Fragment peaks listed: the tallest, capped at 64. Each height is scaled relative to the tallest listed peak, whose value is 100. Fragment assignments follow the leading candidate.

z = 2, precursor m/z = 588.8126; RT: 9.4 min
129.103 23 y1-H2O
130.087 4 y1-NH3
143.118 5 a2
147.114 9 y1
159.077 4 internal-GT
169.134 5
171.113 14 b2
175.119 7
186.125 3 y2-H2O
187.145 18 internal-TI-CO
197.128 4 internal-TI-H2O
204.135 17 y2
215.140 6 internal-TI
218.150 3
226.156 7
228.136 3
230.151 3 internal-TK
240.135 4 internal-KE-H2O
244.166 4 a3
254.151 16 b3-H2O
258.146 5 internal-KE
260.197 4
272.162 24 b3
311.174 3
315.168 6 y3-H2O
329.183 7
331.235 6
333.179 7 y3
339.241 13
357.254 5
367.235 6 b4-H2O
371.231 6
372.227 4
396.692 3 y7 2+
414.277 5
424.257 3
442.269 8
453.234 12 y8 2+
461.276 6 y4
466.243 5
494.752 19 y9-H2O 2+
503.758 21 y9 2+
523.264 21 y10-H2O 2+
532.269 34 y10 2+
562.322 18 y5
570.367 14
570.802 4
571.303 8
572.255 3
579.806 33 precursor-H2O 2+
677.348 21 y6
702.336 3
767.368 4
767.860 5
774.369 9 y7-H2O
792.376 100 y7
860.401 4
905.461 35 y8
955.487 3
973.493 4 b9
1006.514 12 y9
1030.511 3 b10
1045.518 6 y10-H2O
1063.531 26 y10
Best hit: LGTIDDTKEGK, 0.99
Molecular formula: C49H85N13O20 | Explained intensity: 80% | Bonds covered: 10 of 10 | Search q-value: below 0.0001 | Source protein: Conserved hypothetical archaeal protein (MMP0059, Q6M158) | Position in protein: 94-104 | Organism: Methanococcus maripaludis | Neutral mass: 1175.611 Da | Order not shown by the fragments: none

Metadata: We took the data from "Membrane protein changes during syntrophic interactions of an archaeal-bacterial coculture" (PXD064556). Species in the dataset: Nitratidesulfovibrio vulgaris str. Hildenborough and Methanococcus maripaludis S2. Conditions of this sample: material: whole cells; medium: CCMA medium, anaerobic, 37 °C; time: stationary phase. Proteins were subjected to digestion with trypsin. Instrument = Orbitrap Exploris 480; fragmentation = HCD.